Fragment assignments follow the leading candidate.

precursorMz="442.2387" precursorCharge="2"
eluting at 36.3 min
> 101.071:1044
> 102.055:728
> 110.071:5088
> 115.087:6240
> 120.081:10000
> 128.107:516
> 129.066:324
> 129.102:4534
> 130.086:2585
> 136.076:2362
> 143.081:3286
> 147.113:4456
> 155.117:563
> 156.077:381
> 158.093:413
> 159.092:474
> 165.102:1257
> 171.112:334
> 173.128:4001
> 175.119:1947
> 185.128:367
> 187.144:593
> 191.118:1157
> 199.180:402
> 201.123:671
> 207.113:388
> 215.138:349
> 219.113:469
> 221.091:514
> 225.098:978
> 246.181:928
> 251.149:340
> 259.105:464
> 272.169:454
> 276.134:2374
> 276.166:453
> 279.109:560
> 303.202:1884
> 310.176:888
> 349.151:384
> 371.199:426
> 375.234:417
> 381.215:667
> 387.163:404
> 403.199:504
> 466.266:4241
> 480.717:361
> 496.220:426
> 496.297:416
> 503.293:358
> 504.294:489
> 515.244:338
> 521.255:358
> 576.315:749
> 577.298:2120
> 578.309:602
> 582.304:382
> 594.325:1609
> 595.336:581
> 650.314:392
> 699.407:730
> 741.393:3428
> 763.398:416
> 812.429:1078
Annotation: y1 147.113, y2 246.181, y3 303.202, y4 466.266, y5 594.325, y6 741.393, y6++ 371.199, y7 812.429, b2 143.081, y1-H2O 129.102, y1-NH3 130.086, y5-NH3 577.298, a2 115.087, AF-CO internal 191.118, AF internal 219.113, YG internal 221.091, FQ internal 276.134, QYG internal 349.151, FQYG internal 496.220, imm Q 101.071, imm F 120.081, imm Y 136.076
Peptide: AAFQYGVK
Certainty: 99%
Molecular formula: C42H62N10O11
Precursor mass error: +3.3 ppm
Backbone bonds with an ion: 7 of 7
Protein match: Beag (beag, Q9VHH8)
Observed mass: 882.463 Da

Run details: Source organism: Drosophila melanogaster. Digestion was done with trypsin. Mass spectrometer: Q Exactive. Fragmentation method: HCD.